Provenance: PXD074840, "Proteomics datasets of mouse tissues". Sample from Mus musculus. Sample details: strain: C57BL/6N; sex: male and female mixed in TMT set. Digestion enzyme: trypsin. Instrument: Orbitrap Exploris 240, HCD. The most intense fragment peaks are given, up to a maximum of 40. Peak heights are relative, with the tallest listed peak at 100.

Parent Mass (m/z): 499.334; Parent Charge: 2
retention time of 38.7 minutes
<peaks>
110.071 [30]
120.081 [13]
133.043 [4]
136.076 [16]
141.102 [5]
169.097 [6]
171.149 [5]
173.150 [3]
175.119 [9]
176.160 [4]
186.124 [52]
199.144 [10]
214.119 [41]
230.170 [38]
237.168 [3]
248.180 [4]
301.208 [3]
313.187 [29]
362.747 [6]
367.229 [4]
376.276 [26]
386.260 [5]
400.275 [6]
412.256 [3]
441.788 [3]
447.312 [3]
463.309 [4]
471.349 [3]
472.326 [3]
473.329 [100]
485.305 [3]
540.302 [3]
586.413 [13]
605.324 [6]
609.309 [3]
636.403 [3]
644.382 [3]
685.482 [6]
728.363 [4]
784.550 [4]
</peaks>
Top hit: NVVVIPK[TMT6plex], high, 98%
Mods: a TMT 6/10/11-plex tag on K7; Molecular formula: C44[13C]4H85N10[15N]O11; Calculated mass: 996.6535 Da; Cleavages seen: 5 of 6; Observed mass: 996.653 Da
Annotated peaks:
<peaks>
110.071 [30] <?>
120.081 [13] <?>
133.043 [4] <?>
136.076 [16] <?>
141.102 [5] <?>
169.097 [6] <?>
171.149 [5] <int. VV-CO>
173.150 [3] <?>
175.119 [9] <?>
176.160 [4] <?>
186.124 [52] <a2>
199.144 [10] <int. VV>
214.119 [41] <b2>
230.170 [38] <cleaved tag>
237.168 [3] <?>
248.180 [4] <?>
301.208 [3] <?>
313.187 [29] <b3>
362.747 [6] <?>
367.229 [4] <?>
376.276 [26] <y1>
386.260 [5] <?>
400.275 [6] <?>
412.256 [3] <b4>
441.788 [3] <?>
447.312 [3] <?>
463.309 [4] <?>
471.349 [3] <?>
472.326 [3] <?>
473.329 [100] <y2>
485.305 [3] <?>
540.302 [3] <?>
586.413 [13] <y3>
605.324 [6] <?>
609.309 [3] <?>
636.403 [3] <?>
644.382 [3] <?>
685.482 [6] <y4>
728.363 [4] <?>
784.550 [4] <y5>
</peaks>